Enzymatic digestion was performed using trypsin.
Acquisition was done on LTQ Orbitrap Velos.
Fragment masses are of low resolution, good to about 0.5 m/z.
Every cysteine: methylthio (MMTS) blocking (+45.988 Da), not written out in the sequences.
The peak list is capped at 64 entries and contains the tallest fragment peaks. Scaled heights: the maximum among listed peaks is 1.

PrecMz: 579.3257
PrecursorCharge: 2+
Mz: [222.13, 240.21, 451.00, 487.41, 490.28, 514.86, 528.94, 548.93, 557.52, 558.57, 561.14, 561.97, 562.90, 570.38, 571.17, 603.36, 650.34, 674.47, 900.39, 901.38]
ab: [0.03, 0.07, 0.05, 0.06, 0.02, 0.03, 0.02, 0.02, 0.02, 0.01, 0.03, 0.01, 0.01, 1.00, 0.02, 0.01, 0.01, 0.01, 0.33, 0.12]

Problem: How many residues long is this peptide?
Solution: Residues: 10.

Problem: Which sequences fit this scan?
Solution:
#1 EKPEAITLEK (prob. 0.99)

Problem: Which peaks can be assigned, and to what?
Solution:
| m/z | ion |
|---|---|
| 240.21 | b2-H2O |
| 451.00 | y8++ |
| 490.28 | y4 |
| 514.86 | y9++ |
| 570.38 | parent-H2O++ |
| 650.34 | b6-H2O |
| 900.39 | y8 |
| 901.38 | y8 isotope |